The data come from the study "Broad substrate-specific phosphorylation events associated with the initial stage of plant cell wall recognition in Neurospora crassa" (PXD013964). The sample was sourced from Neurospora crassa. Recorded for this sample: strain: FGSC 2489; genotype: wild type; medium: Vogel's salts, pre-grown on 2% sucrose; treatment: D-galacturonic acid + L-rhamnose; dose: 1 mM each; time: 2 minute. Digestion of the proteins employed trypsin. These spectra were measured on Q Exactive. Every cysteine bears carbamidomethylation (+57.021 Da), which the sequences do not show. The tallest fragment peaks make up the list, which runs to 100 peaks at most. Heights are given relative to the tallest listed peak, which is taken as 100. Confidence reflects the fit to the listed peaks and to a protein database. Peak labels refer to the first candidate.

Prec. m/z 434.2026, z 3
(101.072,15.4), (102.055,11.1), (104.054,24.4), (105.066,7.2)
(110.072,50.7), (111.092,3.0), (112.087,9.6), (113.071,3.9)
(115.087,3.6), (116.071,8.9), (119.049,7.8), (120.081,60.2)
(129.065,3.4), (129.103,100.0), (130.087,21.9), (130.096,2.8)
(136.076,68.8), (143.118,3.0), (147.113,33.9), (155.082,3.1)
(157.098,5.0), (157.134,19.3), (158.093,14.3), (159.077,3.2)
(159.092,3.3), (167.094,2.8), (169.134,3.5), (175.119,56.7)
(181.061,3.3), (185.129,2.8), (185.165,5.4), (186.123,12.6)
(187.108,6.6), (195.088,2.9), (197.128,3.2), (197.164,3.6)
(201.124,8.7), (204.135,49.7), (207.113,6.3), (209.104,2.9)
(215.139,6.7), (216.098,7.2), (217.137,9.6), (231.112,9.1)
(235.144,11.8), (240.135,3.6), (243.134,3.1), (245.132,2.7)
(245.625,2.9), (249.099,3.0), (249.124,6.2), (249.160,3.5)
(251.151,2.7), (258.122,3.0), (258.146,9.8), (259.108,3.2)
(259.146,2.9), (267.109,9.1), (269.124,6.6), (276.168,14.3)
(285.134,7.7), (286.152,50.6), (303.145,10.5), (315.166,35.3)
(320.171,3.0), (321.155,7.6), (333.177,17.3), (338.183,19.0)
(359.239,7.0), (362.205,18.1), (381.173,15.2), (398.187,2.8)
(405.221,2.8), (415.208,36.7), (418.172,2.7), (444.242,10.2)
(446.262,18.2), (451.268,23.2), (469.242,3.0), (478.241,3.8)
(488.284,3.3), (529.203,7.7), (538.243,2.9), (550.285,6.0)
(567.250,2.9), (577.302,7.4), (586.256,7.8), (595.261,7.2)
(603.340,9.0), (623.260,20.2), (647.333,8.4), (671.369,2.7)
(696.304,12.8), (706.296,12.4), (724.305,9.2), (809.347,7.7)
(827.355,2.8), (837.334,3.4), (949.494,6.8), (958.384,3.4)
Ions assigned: y1 at 147.113, y2 at 204.135, y3 at 333.177, y3++ at 167.094, y4 at 446.262, y5 at 577.302, b2 at 320.171, b5 at 623.260, b6 at 724.305, y1-H2O at 129.103, y1-NH3 at 130.087, y2-H2O at 186.123, y2-NH3 at 187.108, y3-H2O at 315.166, b2-NH3 at 303.145, b3-NH3 at 418.172, b6-H2O at 706.296, b7-H2O at 837.334, Imm-E at 102.055, Imm-M at 104.054, Imm-R-NH3 at 112.087, Imm-Y at 136.076
Sequence: YRDMGTMIEGK
Probability correct: 90%
PTMs: none
Chemical formula: C54H89N15O18S2
Theoretical neutral mass: 1299.5951 Da
Backbone bonds with an ion: 7 of 10
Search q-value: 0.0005
Organism: Neurospora crassa
Observed mass: 1299.586 Da